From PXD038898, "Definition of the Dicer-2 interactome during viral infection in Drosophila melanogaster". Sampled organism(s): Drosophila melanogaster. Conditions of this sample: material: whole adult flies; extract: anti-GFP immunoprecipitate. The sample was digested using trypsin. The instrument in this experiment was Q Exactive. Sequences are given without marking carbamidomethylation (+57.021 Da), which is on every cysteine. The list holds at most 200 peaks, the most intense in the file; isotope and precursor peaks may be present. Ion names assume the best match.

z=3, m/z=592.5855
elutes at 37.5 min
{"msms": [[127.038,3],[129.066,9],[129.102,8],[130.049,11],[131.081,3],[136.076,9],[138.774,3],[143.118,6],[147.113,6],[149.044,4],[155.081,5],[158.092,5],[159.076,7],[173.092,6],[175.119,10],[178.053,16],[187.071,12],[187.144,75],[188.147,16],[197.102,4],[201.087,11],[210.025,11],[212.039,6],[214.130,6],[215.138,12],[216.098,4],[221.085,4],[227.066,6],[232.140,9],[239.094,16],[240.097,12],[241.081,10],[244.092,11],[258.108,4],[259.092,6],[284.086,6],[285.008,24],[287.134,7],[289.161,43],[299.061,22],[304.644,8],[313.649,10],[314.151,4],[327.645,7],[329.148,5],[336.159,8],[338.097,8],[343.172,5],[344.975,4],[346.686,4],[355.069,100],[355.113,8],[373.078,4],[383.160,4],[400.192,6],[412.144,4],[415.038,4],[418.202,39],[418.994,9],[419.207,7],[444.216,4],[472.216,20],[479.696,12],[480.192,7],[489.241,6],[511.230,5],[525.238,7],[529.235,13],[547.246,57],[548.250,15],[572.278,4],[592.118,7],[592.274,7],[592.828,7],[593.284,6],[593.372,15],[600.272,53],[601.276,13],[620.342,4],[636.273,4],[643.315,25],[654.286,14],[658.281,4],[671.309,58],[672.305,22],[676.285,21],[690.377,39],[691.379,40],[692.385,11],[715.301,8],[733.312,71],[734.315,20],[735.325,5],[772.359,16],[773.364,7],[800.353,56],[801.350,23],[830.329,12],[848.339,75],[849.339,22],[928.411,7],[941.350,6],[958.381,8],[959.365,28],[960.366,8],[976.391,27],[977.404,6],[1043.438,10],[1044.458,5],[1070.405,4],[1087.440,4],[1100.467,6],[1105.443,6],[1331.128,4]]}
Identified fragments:
- 175.12: y1
- 232.14: y2
- 289.16: y3
- 418.20: y4
- 547.25: y5
- 676.29: y6
- 733.31: y7
- 848.34: y8
- 976.39: y9
- 1105.44: y10
- 214.13: b2
- 343.17: b3
- 472.22: b4
- 600.27: b5
- 671.31: b6
- 336.16: b6²⁺
- 800.35: b7
- 928.41: b8
- 1043.44: b9
- 1100.47: b10
- 158.09: y1-NH3
- 400.19: y4-H2O
- 529.24: y5-H2O
- 658.28: y6-H2O
- 715.30: y7-H2O
- 830.33: y8-H2O
- 958.38: y9-H2O
- 959.37: y9-NH3
- 479.70: y9-H2O²⁺
- 197.10: b2-NH3
- 654.29: b6-NH3
- 327.65: b6-NH3²⁺
- 572.28: a5
- 643.32: a6
- 772.36: a7
- 159.08: int(GE-CO)
- 173.09: int(AE-CO)
- 187.07: int(GE)
- 201.09: int(AE)
- 216.10: int(QD-CO)
- 240.10: int(EQ-H2O)
- 241.08: int(EE-H2O)
- 244.09: int(QD)
- 258.11: int(EQ)
- 259.09: int(EE)
- 329.15: int(EQA)
- 419.21: y4 iso1
- 548.25: y5 iso1
- 601.28: b5 iso1
- 734.32: y7 iso1
- 773.36: a7 iso1
- 801.35: b7 iso1
- 849.34: y8 iso1
- 960.37: y9-NH3 iso1
Sequences that fit:
  GREEQAEQDGEEEGGR [secure, 99%]
Elemental formula: C67H106N24O33 | Theoretical neutral mass: 1774.7354 Da | Intensity explained: 58% | Observed mass: 1774.735 Da